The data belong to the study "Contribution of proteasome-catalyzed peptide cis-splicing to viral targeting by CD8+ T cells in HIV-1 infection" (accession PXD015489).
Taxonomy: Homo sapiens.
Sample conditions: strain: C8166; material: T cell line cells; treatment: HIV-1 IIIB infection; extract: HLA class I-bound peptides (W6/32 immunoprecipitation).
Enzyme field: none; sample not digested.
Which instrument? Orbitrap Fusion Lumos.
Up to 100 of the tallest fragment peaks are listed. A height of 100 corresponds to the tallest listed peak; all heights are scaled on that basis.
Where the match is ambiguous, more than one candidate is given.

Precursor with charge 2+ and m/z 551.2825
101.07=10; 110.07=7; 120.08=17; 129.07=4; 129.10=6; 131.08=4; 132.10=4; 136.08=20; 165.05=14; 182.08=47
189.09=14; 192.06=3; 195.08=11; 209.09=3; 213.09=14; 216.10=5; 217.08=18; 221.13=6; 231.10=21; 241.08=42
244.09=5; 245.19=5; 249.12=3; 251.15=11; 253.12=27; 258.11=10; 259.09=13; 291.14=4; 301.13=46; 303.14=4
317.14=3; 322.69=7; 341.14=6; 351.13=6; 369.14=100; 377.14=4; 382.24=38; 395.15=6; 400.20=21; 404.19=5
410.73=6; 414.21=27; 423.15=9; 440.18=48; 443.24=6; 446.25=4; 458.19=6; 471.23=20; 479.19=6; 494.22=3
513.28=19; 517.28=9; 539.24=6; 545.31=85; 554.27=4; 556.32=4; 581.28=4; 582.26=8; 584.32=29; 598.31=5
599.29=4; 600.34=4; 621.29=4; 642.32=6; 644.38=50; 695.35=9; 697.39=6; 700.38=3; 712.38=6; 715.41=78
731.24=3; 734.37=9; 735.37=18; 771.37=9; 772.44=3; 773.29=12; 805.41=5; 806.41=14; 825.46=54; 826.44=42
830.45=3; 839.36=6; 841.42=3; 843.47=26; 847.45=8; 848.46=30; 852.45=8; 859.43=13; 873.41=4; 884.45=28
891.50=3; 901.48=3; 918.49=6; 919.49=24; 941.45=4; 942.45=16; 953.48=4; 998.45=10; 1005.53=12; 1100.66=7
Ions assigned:
132.10	y1 +L
245.19	y2 +L
382.24	y3 +H
545.31	y4 +Y
644.38	y5 +V
322.69	y5^2+
715.41	y6 +A
843.47	y7 +Q
259.09	b2 +EE
458.19	b4 +QA
826.44	y7-NH3
241.08	b2-H2O
369.14	b3-H2O
440.18	b4-H2O
539.24	b5-H2O
839.36	b7-H2O
231.10	a2
251.15	int(HL)
258.11	int(EQ)
301.13	int(YH)
400.20	int(VYH)
414.21	int(YHL)
471.23	int(AVYH)
513.28	int(VYHL)
101.07	Imm-Q
110.07	Imm-H
136.08	Imm-Y
Peptide call: EEQAVYHLL [0.99]
Elemental formula: C50H76N12O16
Error: +0.2 ppm
Intensity explained: 53%
Bond coverage: 7 of 8
Protein's organism: Homo sapiens
Order not shown by the fragments: none